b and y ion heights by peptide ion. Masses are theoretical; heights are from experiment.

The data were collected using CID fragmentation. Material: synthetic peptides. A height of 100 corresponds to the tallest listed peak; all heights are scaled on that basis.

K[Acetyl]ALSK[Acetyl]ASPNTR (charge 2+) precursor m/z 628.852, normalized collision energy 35
242.15,15 [b2] 276.17,2 [y2] 287.65,1 [y5++] 355.23,34 [b3]
385.72,1 [b7++] 390.21,3 [y3] 408.22,2 [y7++] 442.27,10 [b4]
451.74,2 [y8++] 487.26,100 [y4] 508.28,11 [y9++] 541.80,2 [b10++]
543.80,2 [y10++] 574.29,92 [y5] 612.37,32 [b5] 645.33,78 [y6]
683.41,35 [b6] 770.44,35 [b7] 815.44,27 [y7] 867.49,1 [b8]
902.47,57 [y8] 981.54,2 [b9] 1015.55,38 [y9] 1082.58,7 [b10]
1086.59,3 [y10]

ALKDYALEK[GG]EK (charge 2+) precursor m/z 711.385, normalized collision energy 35
276.16,2 [y2] 313.22,3 [b3] 428.25,18 [b4] 518.29,22 [y3]
573.81,3 [b9++] 591.31,22 [b5] 619.32,100 [y9++] 638.33,2 [b10++]
647.34,25 [y4] 662.35,15 [b6] 675.87,12 [y10++] 760.42,28 [y5]
775.43,13 [b7] 831.46,36 [y6] 904.48,12 [b8] 994.52,43 [y7]
1109.55,59 [y8] 1146.62,5 [b9] 1237.64,6 [y9] 1275.66,7 [b10]

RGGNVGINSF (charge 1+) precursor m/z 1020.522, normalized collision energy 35
367.16,3 [y3] 385.19,25 [b4] 480.25,6 [y4] 484.26,17 [b5]
537.27,4 [y5] 541.28,15 [b6] 636.34,15 [y6] 654.37,46 [b7]
750.38,6 [y7] 768.41,70 [b8] 807.40,6 [y8] 855.44,100 [b9]
864.42,9 [y9]

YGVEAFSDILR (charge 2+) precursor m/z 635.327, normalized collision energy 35
221.09,11 [b2] 288.20,9 [y2] 320.16,13 [b3] 401.29,8 [y3]
449.20,18 [b4] 475.75,5 [y8++] 516.31,17 [y4] 520.24,20 [b5]
525.28,11 [y9++] 603.35,58 [y5] 667.31,14 [b6] 750.41,100 [y6]
754.34,4 [b7] 821.45,72 [y7] 869.37,5 [b8] 950.49,62 [y8]
982.45,6 [b9] 1049.56,5 [y9] 1095.54,5 [b10] 1106.58,6 [y10]

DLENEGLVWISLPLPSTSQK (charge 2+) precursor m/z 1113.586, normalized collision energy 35
463.25,2 [y4] 601.25,2 [b5] 647.34,42 [y6] 658.27,1 [b6]
760.42,2 [y7] 771.35,6 [b7] 857.47,100 [y8] 870.42,20 [b8]
970.56,32 [y9] 999.53,2 [y18++] 1056.07,1 [y19++] 1056.50,19 [b9]
1057.59,93 [y10] 1169.58,32 [b10] 1170.67,64 [y11] 1256.62,13 [b11]
1356.75,64 [y12] 1369.70,14 [b12] 1455.82,16 [y13] 1568.90,1 [y14]
1579.84,8 [b14] 1625.93,3 [y15]

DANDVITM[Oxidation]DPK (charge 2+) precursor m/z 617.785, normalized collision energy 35
187.07,2 [b2] 244.17,18 [y2] 301.11,3 [b3] 359.19,17 [y3]
416.14,17 [b4] 467.73,1 [y8++] 506.23,16 [y4] 515.21,51 [b5]
524.75,29 [y9++] 560.27,7 [y10++] 607.28,64 [y5] 628.29,15 [b6]
720.36,100 [y6] 729.34,6 [b7] 819.43,21 [y7] 876.38,17 [b8]
934.46,11 [y8] 991.40,15 [b9] 1048.50,4 [y9] 1088.46,2 [b10]